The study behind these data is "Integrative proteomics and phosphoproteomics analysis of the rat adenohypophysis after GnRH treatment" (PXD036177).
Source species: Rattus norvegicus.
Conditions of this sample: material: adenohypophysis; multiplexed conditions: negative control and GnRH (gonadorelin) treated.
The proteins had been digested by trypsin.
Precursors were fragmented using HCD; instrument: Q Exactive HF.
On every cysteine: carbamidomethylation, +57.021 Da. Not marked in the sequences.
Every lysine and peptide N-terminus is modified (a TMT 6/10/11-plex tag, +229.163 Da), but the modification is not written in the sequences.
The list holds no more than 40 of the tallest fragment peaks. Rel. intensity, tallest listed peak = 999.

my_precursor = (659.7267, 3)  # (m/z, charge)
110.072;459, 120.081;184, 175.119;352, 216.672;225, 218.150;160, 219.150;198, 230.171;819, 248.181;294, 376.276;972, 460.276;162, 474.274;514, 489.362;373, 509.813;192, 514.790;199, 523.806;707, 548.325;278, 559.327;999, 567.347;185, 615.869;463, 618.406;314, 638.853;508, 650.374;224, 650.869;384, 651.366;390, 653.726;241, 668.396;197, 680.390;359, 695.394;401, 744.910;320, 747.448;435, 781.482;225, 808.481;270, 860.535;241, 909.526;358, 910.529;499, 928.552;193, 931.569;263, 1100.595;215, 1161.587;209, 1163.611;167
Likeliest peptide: KACEVALEEIK
Confidence: 0.99
Elemental formula: C79[13C]12H156N17[15N]3O25S | Explained intensity: 50% | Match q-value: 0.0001
Identified fragments:
110.072;459 ?, 120.081;184 ?, 175.119;352 ?, 216.672;225 ?, 218.150;160 ?, 219.150;198 ?, 230.171;819 cleaved tag, 248.181;294 ?, 376.276;972 y1, 460.276;162 ?, 474.274;514 b4^2+, 489.362;373 y2, 509.813;192 ?, 514.790;199 ?, 523.806;707 b5^2+, 548.325;278 ?, 559.327;999 b6^2+, 567.347;185 ?, 615.869;463 b7^2+, 618.406;314 y3, 638.853;508 ?, 650.374;224 ?, 650.869;384 ?, 651.366;390 ?, 653.726;241 prec-H2O^3+, 668.396;197 ?, 680.390;359 b8^2+, 695.394;401 ?, 744.910;320 b9^2+, 747.448;435 y4, 781.482;225 ?, 808.481;270 ?, 860.535;241 y5, 909.526;358 ?, 910.529;499 ?, 928.552;193 ?, 931.569;263 y6, 1100.595;215 ?, 1161.587;209 ?, 1163.611;167 ?